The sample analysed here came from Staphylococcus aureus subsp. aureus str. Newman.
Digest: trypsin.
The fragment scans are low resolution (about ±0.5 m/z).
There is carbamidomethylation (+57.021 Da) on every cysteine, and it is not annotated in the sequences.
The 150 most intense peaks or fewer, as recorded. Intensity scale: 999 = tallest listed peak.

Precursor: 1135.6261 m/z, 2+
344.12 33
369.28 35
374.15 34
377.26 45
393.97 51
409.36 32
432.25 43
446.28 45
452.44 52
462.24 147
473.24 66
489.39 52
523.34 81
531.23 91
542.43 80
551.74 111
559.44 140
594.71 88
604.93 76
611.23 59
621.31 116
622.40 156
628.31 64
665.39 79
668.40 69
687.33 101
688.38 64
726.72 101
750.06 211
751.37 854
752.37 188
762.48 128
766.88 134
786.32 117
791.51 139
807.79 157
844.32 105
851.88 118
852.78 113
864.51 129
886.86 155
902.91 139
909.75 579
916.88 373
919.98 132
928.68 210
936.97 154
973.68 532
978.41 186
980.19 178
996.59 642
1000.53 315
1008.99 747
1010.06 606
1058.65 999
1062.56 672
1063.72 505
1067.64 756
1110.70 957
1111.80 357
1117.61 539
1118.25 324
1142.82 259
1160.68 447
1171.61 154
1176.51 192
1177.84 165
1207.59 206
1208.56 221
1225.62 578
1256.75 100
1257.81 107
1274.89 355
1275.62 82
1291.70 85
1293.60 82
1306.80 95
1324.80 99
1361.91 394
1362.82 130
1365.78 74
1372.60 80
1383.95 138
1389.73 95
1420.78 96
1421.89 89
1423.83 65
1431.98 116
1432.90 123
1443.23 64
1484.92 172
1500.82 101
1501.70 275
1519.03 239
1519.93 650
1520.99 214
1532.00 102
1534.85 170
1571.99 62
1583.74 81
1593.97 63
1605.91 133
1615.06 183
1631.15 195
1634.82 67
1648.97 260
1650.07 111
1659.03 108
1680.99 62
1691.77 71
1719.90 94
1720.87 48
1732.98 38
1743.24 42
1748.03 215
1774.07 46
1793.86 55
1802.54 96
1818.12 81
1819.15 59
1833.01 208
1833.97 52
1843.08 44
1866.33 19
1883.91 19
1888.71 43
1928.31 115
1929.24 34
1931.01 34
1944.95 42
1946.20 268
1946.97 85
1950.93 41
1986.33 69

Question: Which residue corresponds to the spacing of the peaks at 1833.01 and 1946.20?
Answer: Gap of 113.19 observed, consistent with residue mass 113.08 for leucine or isoleucine (L/I).

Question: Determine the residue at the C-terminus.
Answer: Lysine (K).

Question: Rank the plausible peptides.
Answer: K(+8)DSIAVESAK(+8)DNPYANLIAVK(+8)
ID confidence: very strong

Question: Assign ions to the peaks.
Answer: 452.44 [b4+] | 523.34 [b5+] | 622.40 [b6+] | 665.39 [y6+] | 751.37 [b7+] | 752.37 [b7+ isotope] | 909.75 [b9+] | 973.68 [b18++] | 996.59 [y9+] | 1058.65 [b20++ or y20-H2O++] | 1067.64 [y20++] | 1110.70 [y10+] | 1111.80 [y10+ isotope] | 1142.82 [b11-H2O+] | 1160.68 [b11+] | 1225.62 [y11+] | 1256.75 [b12-H2O+] | 1257.81 [b12-NH3+] | 1274.89 [b12+] | 1361.91 [y12+] | 1362.82 [y12+ isotope] | 1432.90 [y13+] | 1519.93 [y14+] | 1520.99 [y14+ isotope] | 1534.85 [b14+] | 1605.91 [b15+] | 1648.97 [y15+] | 1650.07 [y15+ isotope] | 1719.90 [b16+] | 1720.87 [b16+ isotope] | 1748.03 [y16+] | 1833.01 [b17+] | 1833.97 [b17+ isotope] | 1946.20 [b18+]

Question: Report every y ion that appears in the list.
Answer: y6, y9, y10, y11, y12, y13, y14, y15, y16 and y20.